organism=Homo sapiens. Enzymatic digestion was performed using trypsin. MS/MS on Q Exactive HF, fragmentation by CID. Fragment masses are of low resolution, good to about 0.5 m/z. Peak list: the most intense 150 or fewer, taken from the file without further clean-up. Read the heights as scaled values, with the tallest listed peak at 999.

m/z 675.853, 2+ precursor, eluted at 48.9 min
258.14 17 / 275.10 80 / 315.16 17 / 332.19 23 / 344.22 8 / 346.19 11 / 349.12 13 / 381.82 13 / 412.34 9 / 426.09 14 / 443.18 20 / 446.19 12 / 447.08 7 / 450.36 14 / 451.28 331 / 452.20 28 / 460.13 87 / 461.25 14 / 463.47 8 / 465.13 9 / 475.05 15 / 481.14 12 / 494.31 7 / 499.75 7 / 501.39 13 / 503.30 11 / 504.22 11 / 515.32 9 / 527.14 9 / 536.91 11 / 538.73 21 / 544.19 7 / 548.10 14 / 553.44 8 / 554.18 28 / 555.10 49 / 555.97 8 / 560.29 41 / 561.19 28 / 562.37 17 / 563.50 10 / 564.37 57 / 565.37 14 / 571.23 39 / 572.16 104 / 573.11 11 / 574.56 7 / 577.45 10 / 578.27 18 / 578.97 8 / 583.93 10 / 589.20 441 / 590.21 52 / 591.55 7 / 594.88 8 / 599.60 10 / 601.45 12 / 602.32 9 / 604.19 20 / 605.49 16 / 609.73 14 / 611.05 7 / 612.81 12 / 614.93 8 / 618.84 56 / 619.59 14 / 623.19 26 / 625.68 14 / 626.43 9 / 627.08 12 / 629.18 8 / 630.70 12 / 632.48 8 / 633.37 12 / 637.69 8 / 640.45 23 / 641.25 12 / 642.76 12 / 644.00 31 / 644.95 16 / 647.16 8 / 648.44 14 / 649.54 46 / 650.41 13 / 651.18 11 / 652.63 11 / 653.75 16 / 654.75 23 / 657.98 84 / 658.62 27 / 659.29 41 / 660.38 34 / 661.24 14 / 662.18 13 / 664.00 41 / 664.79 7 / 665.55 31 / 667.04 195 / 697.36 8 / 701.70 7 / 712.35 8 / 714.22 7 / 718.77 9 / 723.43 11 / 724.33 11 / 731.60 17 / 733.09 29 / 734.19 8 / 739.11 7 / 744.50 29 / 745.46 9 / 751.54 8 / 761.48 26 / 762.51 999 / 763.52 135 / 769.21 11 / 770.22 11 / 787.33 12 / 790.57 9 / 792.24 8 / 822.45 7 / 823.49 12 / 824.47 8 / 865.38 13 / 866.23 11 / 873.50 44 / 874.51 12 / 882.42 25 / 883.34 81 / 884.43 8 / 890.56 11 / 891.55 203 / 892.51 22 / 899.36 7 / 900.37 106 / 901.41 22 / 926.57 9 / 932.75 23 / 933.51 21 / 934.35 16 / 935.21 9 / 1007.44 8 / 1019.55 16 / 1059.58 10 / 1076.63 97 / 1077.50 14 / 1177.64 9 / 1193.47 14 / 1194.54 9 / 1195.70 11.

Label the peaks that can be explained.
y1 +K[TMTpro] 451.28, y2 +L 564.37, y3 +T 665.55, y4 +P 762.51, y5 +E 891.55, y7 +GQ 1076.63, y7++ 538.73, y8++ +C[Carbamidomethyl] 618.84, b2 +NC[Carbamidomethyl] 275.10, b3 +G 332.19, b4 +Q 460.13, b5 +E 589.20, b8 +PTL 900.37, y4-H2O 744.50, y5-H2O 873.50, b4-NH3 443.18, b5-H2O 571.23, b5-NH3 572.16, b8-H2O 882.42, b8-NH3 883.34, parent-H2O++ 667.04, y1 isotope 452.20, b4 isotope 461.25, y2 isotope 565.37, b5-NH3 isotope 573.11, b5 isotope 590.21, y4-H2O isotope 745.46, y4 isotope 763.52, y5-H2O isotope 874.51, b8-NH3 isotope 884.43, y5 isotope 892.51, b8 isotope 901.41, y7 isotope 1077.50

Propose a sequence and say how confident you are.
NC[Carbamidomethyl]GQEPTLK[TMTpro]
Est. probability: 0.99

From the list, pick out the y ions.
y1, y2, y3, y4, y5, y7 and y8.

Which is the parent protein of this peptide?
SKA complex subunit 1 (SKA1, Q96BD8), residues 28 to 36.

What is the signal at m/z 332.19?
That's b3 at m/z 332.19, in other words the first 3 residues (NCG), charge 1+.

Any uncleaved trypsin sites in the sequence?
None were missed.